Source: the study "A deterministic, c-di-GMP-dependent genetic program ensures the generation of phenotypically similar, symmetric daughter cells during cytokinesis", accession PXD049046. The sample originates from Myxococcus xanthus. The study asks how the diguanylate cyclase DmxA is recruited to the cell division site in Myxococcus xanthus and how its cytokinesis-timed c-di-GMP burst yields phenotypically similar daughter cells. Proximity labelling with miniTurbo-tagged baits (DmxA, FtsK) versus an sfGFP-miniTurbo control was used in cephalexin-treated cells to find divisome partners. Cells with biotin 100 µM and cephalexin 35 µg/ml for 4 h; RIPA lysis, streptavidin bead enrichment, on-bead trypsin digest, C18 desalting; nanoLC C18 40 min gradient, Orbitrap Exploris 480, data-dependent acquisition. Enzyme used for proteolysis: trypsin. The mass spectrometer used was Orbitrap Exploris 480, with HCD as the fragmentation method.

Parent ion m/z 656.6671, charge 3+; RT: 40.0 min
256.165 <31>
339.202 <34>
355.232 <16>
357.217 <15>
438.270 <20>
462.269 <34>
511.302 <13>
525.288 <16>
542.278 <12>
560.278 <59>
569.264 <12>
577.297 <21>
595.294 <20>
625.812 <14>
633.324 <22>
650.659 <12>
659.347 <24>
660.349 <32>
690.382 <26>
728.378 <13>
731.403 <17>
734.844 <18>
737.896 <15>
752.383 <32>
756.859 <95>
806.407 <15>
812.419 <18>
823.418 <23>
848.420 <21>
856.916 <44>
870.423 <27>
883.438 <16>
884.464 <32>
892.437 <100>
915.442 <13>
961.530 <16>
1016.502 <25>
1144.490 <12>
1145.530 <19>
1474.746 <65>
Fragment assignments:
  462.269 y4
  577.297 y5 +D
  690.382 y6 +L
  961.530 y9 +GTL
  756.859 y14^2+
  806.407 y15^2+ +V
  856.916 y16^2+ +T
  892.437 y17^2+ +A
  595.294 y17^3+
  256.165 b3 +ALA
  357.217 b4 +T
  560.278 y5-NH3
  848.420 y16-NH3^2+
  883.438 y17-H2O^2+
  339.202 b4-H2O
  438.270 b5-H2O
  650.659 prec-H2O^3+
Rank 1: ALATVPGEVMGTLLDVTSR + a potassium ion in place of a proton (+37.956 Da) (site open)
Certainty: possible, 40%
Competing matches: another sequence or form (possible, 60%)
Precursor neutral mass: 1966.979 Da